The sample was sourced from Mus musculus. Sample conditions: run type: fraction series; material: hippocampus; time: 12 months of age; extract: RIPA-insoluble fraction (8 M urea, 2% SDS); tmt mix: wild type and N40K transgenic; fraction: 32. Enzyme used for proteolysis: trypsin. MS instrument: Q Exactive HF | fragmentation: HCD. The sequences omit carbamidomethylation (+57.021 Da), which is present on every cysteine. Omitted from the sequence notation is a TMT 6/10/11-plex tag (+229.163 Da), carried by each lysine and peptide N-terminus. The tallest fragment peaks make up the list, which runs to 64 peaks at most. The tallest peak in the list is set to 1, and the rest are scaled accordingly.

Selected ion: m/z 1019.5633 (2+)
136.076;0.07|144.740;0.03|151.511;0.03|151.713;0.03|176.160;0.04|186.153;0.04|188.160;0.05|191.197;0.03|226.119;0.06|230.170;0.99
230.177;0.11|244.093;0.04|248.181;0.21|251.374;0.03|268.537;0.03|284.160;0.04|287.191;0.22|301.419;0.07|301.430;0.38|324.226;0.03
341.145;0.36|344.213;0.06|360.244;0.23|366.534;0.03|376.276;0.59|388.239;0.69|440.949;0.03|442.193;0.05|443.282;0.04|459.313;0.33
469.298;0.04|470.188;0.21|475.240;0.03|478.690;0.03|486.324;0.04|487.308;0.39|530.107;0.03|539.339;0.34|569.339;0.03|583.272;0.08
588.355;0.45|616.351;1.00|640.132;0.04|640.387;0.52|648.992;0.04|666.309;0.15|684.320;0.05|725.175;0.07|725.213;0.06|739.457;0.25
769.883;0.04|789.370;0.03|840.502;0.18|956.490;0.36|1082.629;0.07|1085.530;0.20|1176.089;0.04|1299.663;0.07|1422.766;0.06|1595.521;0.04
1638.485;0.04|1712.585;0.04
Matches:
- GTVEPQDEITVTYK | almost certain
Calculated mass: 2037.1036 Da; Precursor error: +4.2 ppm; Bond coverage: 11 of 13; Protein: Calcium uniporter regulatory subunit MCUb, mitochondrial (Mcub, Q810S1); Location: 61-74; Protein's organism: Mus musculus; Precursor neutral mass: 2037.112 Da; Peptide ends: one end was not made by the enzyme; Order not shown by the fragments: P5-D7
Explained peaks:
  616.351 b4
  230.170 whole tag
  388.239 b2
  376.276 y1
  640.387 y3
  588.355 a4
  487.308 b3
  956.490 b7
  341.145 internal-PQD
  539.339 y2
  459.313 a3
  739.457 y4
  360.244 a2
  287.191 b1
  470.188 internal-EPQD
  1085.530 b8
  840.502 y5
  583.272 internal-PQDEI
  1299.663 b10
  1082.629 y7
  136.076 imm Y
  226.119 internal-PQ
  1422.766 y10
  684.320 internal-PQDEIT
  244.093 internal-QD
  469.298 b3-18